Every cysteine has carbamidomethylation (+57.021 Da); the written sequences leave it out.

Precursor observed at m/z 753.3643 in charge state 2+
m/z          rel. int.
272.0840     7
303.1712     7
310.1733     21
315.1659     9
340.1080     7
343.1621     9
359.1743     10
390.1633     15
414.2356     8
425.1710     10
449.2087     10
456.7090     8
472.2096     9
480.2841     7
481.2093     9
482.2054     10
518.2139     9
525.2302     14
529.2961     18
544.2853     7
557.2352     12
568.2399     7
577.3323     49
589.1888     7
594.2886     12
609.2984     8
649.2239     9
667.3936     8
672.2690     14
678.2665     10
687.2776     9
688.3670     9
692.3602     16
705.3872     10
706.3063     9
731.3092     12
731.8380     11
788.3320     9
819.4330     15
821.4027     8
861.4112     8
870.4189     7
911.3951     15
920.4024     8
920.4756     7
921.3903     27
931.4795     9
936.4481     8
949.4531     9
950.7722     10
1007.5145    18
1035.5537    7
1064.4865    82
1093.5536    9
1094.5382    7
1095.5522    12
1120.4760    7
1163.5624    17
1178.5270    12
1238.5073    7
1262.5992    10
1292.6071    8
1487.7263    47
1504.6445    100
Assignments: 310.1733 -> y2+ | 480.2841 -> y4+ | 481.2093 -> b4-H2O+ | 482.2054 -> b4-NH3+ | 568.2399 -> b5-H2O+ | 577.3323 -> y5+ | 688.3670 -> y6-NH3+ | 705.3872 -> y6+ | 819.4330 -> y7+ | 911.3951 -> b8-H2O+ | 920.4756 -> y8+ | 1007.5145 -> y9+ | 1094.5382 -> y10+ | 1262.5992 -> y11-H2O+
Match: QPWSSTNQPGIYK
Confidence: probable
PTMs: none
Calculated monoisotopic mass: 1504.7310 Da
Precursor error: -11.3 ppm
Explained intensity: 22%
Bond coverage: 8 of 12
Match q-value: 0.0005
Source protein: Spermidine/spermine N(1)-acetyltransferase-like protein 1 (Satl1, Q9D5N8)
Residues the ladder does not order: Q1-W3, G10-I11, Y12-K13

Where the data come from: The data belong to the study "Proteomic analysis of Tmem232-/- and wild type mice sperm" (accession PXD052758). Source species: Mus musculus. Sample conditions: material: sperm from caudal epididymis; time: 8 weeks old; multiplexed genotypes: Tmem232 knockout and wild type. Cleaved with trypsin. Instrument: timsTOF Pro. Fragment peaks have been charge-reduced to 1+ wherever their charge could be determined.